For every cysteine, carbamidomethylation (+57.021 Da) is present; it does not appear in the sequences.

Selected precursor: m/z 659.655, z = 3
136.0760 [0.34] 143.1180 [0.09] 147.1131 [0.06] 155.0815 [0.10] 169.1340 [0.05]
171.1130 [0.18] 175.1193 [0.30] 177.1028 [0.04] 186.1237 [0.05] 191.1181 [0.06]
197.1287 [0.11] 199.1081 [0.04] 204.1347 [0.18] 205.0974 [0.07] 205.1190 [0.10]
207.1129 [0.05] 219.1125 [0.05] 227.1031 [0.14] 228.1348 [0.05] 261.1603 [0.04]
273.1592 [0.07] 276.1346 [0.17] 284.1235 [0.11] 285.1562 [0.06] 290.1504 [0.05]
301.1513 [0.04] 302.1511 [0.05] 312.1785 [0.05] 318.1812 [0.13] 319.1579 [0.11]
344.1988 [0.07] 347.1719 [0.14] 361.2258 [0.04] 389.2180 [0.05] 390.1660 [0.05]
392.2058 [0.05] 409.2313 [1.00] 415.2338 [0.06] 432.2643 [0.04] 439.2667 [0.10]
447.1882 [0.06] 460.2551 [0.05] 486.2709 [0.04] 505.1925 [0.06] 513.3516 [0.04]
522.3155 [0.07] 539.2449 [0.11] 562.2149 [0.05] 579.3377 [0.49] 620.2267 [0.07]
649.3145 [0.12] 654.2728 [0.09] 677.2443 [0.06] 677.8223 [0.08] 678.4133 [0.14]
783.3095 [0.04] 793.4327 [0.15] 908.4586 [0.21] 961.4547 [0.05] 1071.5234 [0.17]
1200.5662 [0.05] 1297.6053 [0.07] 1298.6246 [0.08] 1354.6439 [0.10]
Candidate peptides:
1. LGFAAYGPEYDDVGIPHR, 99%
Chemical formula: C91H129N23O27
Share of listed intensity explained: 71%
Bond coverage: 15 of 17
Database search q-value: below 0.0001
Protein: GCN5-related N-acetyltransferase (Pden_2843, A1B5Y3)
Residues: 115-132
Precursor neutral mass: 1975.943 Da
Residues whose order the peaks leave open: L1-G2, D12-V13
Matched peaks:
y3	409.2313
y5	579.3377
immonium Y	136.0760
y1	175.1193
y8	908.4586
b2	171.1130
y9	1071.5234
internal GFA	276.1346
y7	793.4327
internal PE	227.1031
internal GFAA	347.1719
b3	318.1812
y11(2+)	649.3145
internal GPE	284.1235
internal GP	155.0815
y12	1354.6439
y3(2+)	205.1190
a2	143.1180
y12(2+)	677.8223
y4	522.3155
internal GF	205.0974
internal YGPE	447.1882
internal PEYD	505.1925
internal FA-CO	191.1181
b5	460.2551
internal FA	219.1125
y2	312.1785
y3-NH3	392.2058
internal PEY	390.1660
b4	389.2180
y10	1200.5662
internal FAA	290.1504
internal GF-CO	177.1028
internal PE-CO	199.1081
a5	432.2643
a4	361.2258

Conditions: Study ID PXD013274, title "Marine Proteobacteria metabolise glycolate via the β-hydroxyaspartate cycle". Sample: Paracoccus denitrificans PD1222. Recorded for this sample: strain: PD1222; material: cells; time: mid-exponential phase; extract: SDS lysate, tryptic peptides (SP3). Peptides were generated by digestion with trypsin. Spectra from Q Exactive.